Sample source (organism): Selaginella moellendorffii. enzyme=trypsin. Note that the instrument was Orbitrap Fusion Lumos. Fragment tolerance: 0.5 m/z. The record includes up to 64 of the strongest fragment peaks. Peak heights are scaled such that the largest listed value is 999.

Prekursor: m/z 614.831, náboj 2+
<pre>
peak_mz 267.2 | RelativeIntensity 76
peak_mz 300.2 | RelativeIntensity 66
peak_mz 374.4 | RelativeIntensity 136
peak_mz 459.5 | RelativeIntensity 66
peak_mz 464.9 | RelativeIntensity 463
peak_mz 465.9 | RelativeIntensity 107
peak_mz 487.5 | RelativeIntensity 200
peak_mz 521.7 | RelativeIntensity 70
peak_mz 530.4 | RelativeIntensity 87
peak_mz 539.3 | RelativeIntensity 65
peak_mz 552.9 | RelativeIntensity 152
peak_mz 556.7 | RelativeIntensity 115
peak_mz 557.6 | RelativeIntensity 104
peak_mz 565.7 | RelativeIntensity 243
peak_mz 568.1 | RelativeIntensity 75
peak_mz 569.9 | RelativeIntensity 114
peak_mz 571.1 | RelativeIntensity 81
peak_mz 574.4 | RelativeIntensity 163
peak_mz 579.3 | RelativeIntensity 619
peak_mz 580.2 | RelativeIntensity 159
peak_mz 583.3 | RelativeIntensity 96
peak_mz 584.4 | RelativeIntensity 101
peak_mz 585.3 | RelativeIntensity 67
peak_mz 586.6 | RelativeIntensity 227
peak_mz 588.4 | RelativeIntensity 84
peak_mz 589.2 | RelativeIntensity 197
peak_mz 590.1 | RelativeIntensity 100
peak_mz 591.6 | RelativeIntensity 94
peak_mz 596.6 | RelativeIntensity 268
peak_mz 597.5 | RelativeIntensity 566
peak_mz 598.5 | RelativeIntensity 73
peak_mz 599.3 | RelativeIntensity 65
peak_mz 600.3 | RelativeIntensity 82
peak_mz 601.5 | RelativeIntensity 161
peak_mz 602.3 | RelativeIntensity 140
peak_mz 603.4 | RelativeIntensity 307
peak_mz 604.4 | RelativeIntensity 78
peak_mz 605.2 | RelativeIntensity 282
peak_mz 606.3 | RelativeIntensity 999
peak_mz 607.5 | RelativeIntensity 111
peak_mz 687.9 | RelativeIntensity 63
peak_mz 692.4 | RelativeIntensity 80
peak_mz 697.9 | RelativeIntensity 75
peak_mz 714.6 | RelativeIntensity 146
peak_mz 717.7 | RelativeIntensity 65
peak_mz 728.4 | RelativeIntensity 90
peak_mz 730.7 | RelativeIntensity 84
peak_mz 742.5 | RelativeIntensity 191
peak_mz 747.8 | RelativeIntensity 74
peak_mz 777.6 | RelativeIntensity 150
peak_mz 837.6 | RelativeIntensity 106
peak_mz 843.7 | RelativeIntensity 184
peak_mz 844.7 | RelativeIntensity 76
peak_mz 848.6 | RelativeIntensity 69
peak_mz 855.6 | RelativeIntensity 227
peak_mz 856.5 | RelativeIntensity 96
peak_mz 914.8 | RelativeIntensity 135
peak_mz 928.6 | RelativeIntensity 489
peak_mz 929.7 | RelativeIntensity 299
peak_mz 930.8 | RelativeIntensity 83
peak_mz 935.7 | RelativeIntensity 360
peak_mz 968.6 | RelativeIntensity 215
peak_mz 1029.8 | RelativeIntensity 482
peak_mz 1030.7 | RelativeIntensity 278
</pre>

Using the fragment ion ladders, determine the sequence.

For the precursor at m/z 614.831 in charge state 2+, the neutral mass is 1227.647 Da.

y ions: C-terminus first, starting mass water plus a proton (19.018):
y? 374.4: +355.4 = a gap (residues unknown)
y? 487.5: +113.1 = L/I
y? 586.6: +99.1 = V
y? 714.6: +128.0 = K/Q
y? 843.7: +129.1 = E
y? 914.8: +71.1 = A
y? 1029.8: +115.0 = D
Last y -> MH+ (whole peptide): 198.9 = a gap consistent with A + K/Q

b series from the N-terminal end, starting value H+ (1.007):
b? 742.5: +741.5 = a gap (residues unknown)
b? 855.6: +113.1 = L/I
b? 968.6: +113.0 = L/I
Last b ion to MH+ minus water: 242.0 = a gap consistent with E + L/I, or K/Q + N

The steps fix {198.9}DAE(K/Q)VLL{242.0}, where a mass stands for residues that they leave open. Read L as L or I.

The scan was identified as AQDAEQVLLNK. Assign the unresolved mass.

198.9 = AQ (calculated 199.096)
242.0 = NK (calculated 242.138)
Whole peptide: calculated 1227.646 Da, measured 1227.647.

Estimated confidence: high
Matched peaks: 374.4: y3, 487.5: y4, 579.3: y10++, 586.6: y5, 606.3: precursor-H2O++, 714.6: y6, 742.5: b7, 837.6: b8-H2O, 843.7: y7, 844.7: y7 13C, 855.6: b8, 856.5: b8 13C, 914.8: y8, 968.6: b9, 1029.8: y9, 1030.7: y9 13C